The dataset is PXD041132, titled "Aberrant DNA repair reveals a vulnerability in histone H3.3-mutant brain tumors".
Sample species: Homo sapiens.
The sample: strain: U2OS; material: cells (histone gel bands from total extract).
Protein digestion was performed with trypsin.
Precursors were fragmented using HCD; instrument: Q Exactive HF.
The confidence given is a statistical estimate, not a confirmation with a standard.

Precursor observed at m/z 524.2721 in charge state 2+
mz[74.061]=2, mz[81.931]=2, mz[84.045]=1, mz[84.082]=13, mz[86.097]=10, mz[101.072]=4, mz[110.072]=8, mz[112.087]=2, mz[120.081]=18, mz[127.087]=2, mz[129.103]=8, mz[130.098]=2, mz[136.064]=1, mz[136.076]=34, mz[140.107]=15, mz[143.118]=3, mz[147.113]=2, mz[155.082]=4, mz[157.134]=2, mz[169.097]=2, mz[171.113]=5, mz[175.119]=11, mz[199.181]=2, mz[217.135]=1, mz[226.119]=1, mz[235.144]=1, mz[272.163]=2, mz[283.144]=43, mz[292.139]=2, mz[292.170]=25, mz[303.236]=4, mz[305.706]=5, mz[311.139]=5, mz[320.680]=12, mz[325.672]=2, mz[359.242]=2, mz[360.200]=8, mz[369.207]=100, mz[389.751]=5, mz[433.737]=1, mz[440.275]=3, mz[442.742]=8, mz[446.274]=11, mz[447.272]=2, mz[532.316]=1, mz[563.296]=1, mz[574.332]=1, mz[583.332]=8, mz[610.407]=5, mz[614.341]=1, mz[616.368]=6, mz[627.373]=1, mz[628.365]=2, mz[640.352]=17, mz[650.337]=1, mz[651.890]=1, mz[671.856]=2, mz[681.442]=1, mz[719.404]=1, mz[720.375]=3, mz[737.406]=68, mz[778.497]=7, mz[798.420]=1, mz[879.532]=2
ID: YFPGHSK(+56.03)R [90%]
Modifications: propionylation on K7 | Molecular formula: C49H70N14O12 | Monoisotopic mass: 1046.5298 Da | Precursor error: -0.1 ppm | Matched intensity: 74% | Bond coverage: 7 of 7 | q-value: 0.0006 | Protein: WD repeat-containing protein 82 (WDR82, Q6UXN9) | Position in protein: 102-109 | Organism: Homo sapiens
Ion assignments: 110.072 -> imm H, 112.087 -> imm R-NH3, 120.081 -> imm F, 127.087 -> int. PG-CO, 136.076 -> imm Y, 155.082 -> int. PG, 175.119 -> y1+, 272.163 -> int. SK(+56.03), 283.144 -> a2+, 292.139 -> int. PGH, 292.170 -> y4++, 311.139 -> b2+, 320.680 -> y5++, 359.242 -> y2+, 360.200 -> y6-H2O++, 369.207 -> y6++, 433.737 -> y7-H2O++, 442.742 -> y7++, 446.274 -> y3+, 563.296 -> int. PGHSK(+56.03), 583.332 -> y4+, 640.352 -> y5+, 720.375 -> y6-NH3+, 737.406 -> y6+